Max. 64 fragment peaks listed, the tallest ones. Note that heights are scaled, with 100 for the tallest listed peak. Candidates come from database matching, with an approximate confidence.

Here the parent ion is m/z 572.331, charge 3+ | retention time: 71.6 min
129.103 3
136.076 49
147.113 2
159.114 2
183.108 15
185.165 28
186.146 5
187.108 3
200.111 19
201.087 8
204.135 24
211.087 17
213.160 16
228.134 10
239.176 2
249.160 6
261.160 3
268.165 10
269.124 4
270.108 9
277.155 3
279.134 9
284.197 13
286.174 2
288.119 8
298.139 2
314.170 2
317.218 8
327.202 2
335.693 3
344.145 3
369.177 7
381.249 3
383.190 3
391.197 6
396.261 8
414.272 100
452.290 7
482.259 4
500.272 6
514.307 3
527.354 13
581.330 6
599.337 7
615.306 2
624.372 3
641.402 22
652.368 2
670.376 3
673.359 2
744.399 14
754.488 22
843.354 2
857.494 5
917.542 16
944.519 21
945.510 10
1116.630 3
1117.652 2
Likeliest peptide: VLAESVAQYLNIPLGK (confident, 99%)
Theoretical neutral mass: 1713.9665 Da
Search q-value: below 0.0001
Observed mass: 1713.971 Da
Annotation:
y4: 414.27
immonium Y: 136.08
a2: 185.17
y2: 204.14
y6: 641.40
y7: 754.49
b2: 213.16
y8: 917.54
y5: 527.35
b3: 284.20
int(LN): 228.13
int(PLG): 268.17
int(AES-18): 270.11
y4-18: 396.26
int(AES): 288.12
int(AE): 201.09
y3: 317.22
b6: 599.34
b6-18: 581.33
int(YL-28): 249.16
int(YLN): 391.20
b5: 500.27
b5-18: 482.26
y10: 1116.63
y1-18: 129.10
y2-17: 187.11
y6-17: 624.37
b7: 670.38
int(IPLG): 381.25
int(YL): 277.16
y3^2: 159.11
int(LAE): 314.17
b7-18: 652.37
y1: 147.11

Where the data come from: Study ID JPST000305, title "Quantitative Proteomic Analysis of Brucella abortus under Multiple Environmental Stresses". Sample source (organism): Brucella abortus. Brucella abortus was exposed for 3 h to seven single stresses (serum, nutrient starvation, acid/heat/salt/osmotic, peroxide/nitric oxide, oxygen deficiency, iron limitation, polymyxin B) and a combined multi-stress, then compared with a control grown in tryptic soy broth. Label-free proteomics quantified the proteome changes, with two biological and two technical replicates per condition. Recorded for this sample: strain: 104-M; material: cells. Digestion protease: trypsin. Spectrometer: Q Exactive.